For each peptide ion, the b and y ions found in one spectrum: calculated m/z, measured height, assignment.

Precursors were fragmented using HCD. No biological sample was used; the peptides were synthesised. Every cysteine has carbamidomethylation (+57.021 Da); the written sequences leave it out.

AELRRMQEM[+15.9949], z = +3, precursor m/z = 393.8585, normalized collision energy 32
```
- (443.240, 100%) b7^2
- (201.087, 41%) b2
- (490.244, 39%) y7^2
- (166.053, 39%) y1
- (470.272, 38%) b4
- (507.761, 34%) b8^2
- (313.690, 31%) b5^2
- (554.766, 24%) y8^2
- (379.211, 23%) b6^2
- (757.414, 6%) b6
```

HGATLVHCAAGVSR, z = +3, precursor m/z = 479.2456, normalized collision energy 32
```
- (720.346, 100%) y7
- (579.325, 77%) b6
- (560.315, 69%) y6
- (429.206, 51%) y8^2
- (489.278, 45%) y5
- (857.405, 37%) y8
- (358.696, 35%) b7^2
- (480.257, 34%) b5
- (649.835, 26%) y13^2
- (438.711, 22%) b8^2
- (418.241, 21%) y4
- (195.088, 18%) b2
- (175.119, 12%) y1
- (474.229, 10%) b9^2
- (716.384, 8%) b7
- (956.473, 8%) y9
- (478.740, 7%) y9^2
- (538.259, 7%) b11^2
- (266.125, 7%) b3
- (621.325, 6%) y12^2
- (585.806, 6%) y11^2
- (367.172, 5%) b4
- (509.748, 5%) b10^2
- (535.282, 5%) y10^2
- (262.151, 4%) y2
- (360.677, 3%) y7^2
- (361.219, 2%) y3
- (1069.557, 1%) y10
```

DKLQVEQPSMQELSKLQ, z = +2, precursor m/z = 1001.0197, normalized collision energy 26
```
- (927.985, 100%) b16^2
- (147.076, 78%) y1
- (244.129, 68%) b2
- (1160.598, 57%) y10
- (841.441, 51%) b7
- (260.160, 37%) y2
- (713.383, 20%) b6
- (388.255, 20%) y3
- (584.340, 20%) b5
- (475.287, 17%) y4
- (485.272, 17%) b4
- (357.213, 15%) b3
- (709.353, 14%) y12^2
```

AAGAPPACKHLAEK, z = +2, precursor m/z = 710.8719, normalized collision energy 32
```
- (575.805, 100%) y10^2
- (1150.604, 39%) y10
- (200.103, 26%) b3
- (1053.551, 16%) y9
- (527.279, 14%) y9^2
- (271.140, 11%) b4
- (639.835, 3%) y12^2
- (347.193, 3%) y3
- (597.336, 3%) y5
- (143.081, 2%) b2
- (147.113, 2%) y1
- (368.193, 2%) b5
- (885.461, 2%) y7
- (956.498, 2%) y8
```

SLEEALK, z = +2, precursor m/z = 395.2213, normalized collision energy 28
```
- (589.319, 100%) y5
- (201.123, 24%) b2
- (460.277, 15%) y4
- (331.234, 12%) y3
- (147.113, 11%) y1
- (260.197, 11%) y2
- (702.403, 7%) y6
- (351.705, 5%) y6^2
- (330.166, 1%) b3
- (530.246, 1%) b5
- (459.209, 1%) b4
- (295.163, 1%) y5^2
```

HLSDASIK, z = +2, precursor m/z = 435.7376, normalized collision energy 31
```
- (251.150, 100%) b2
- (620.325, 76%) y6
- (147.113, 70%) y1
- (611.278, 60%) b6
- (733.409, 56%) y7
- (418.266, 36%) y4
- (524.246, 28%) b5
- (453.209, 24%) b4
- (260.197, 22%) y2
- (347.229, 14%) y3
- (724.362, 7%) b7
- (338.182, 6%) b3
- (533.293, 6%) y5
- (306.143, 1%) b6^2
- (262.627, 1%) b5^2
```

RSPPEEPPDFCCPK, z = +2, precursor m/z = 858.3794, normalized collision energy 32
```
- (696.331, 100%) b6
- (244.166, 90%) y2
- (1005.464, 70%) b9
- (1020.428, 57%) y8
- (1472.593, 47%) b12
- (1472.618, 47%) y12
- (711.295, 35%) y5
- (404.196, 29%) y3
- (567.289, 27%) b5
- (244.140, 22%) b2
- (1312.563, 20%) b11
- (1152.532, 19%) b10
- (147.113, 11%) y1
- (564.227, 11%) y4
- (736.813, 11%) y12^2
- (793.384, 8%) b7
- (923.375, 7%) y7
- (1149.470, 7%) y9
- (576.770, 5%) b10^2
- (1559.651, 3%) y13
- (397.196, 3%) b7^2
- (656.785, 3%) b11^2
- (1375.566, 3%) y11
- (503.235, 3%) b9^2
```

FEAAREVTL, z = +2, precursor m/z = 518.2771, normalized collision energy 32
```
- (759.436, 100%) y7
- (888.479, 26%) y8
- (277.118, 25%) b2
- (803.405, 20%) b7
- (233.150, 18%) y2
- (688.399, 14%) y6
- (704.336, 13%) b6
- (132.102, 12%) y1
- (904.452, 10%) b8
- (617.362, 4%) y5
- (352.672, 3%) b6^2
- (575.294, 3%) b5
- (348.155, 2%) b3
- (402.206, 1%) b7^2
- (452.730, 1%) b8^2
```

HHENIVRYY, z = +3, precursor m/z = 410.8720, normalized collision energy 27
```
- (600.314, 100%) y4
- (501.246, 51%) y3
- (518.211, 50%) b4
- (275.125, 31%) b2
- (259.609, 29%) b4^2
- (713.398, 16%) y5
- (631.295, 12%) b5
- (404.168, 7%) b3
- (443.736, 7%) b7^2
- (182.081, 6%) y1
- (202.587, 4%) b3^2
- (827.441, 4%) y6
- (345.145, 4%) y2
- (525.267, 3%) b8^2
- (316.151, 3%) b5^2
- (138.066, 2%) b2^2
- (300.661, 2%) y4^2
- (357.203, 1%) y5^2
- (547.275, 1%) y8^2
- (730.363, 1%) b6
```

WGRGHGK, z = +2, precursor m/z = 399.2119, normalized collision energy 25
```
- (594.290, 100%) b5
- (204.134, 79%) y2
- (651.311, 62%) b6
- (611.337, 61%) y6
- (147.113, 49%) y1
- (326.159, 46%) b6^2
- (297.648, 16%) b5^2
- (400.209, 15%) b3
- (306.172, 8%) y6^2
- (398.215, 7%) y4
```

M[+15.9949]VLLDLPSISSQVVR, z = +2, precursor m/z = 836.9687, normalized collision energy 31
```
- (972.547, 100%) y9
- (360.195, 46%) b3
- (1200.658, 34%) y11
- (247.111, 29%) b2
- (1085.631, 25%) y10
- (1313.742, 24%) y12
- (588.306, 14%) b5
- (1426.826, 14%) y13
- (675.378, 8%) y6
- (875.495, 5%) y8
- (473.279, 4%) b4
- (175.119, 4%) y1
- (701.390, 2%) b6
- (788.462, 2%) y7
- (486.777, 2%) y9^2
- (798.443, 1%) b7
- (373.256, 1%) y3
- (274.187, 1%) y2
- (657.375, 1%) y12^2
- (1525.895, 1%) y14
- (543.319, 1%) y10^2
- (501.314, 1%) y4
```

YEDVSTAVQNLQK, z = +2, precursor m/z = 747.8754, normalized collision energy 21
```
- (988.542, 100%) y9
- (408.140, 56%) b3
- (507.209, 43%) b4
- (901.510, 43%) y8
- (293.113, 41%) b2
- (630.357, 41%) y5
- (800.462, 37%) y7
- (1202.638, 32%) y11
- (993.452, 20%) b9
- (502.298, 19%) y4
- (1087.611, 17%) y10
- (147.113, 16%) y1
- (865.394, 16%) b8
- (275.171, 15%) y2
- (766.325, 11%) b7
- (594.241, 9%) b5
- (1348.638, 7%) b12
- (666.344, 7%) y12^2
- (1220.579, 7%) b11
- (1331.680, 6%) y12
- (695.288, 6%) b6
- (601.822, 5%) y11^2
- (388.255, 4%) y3
```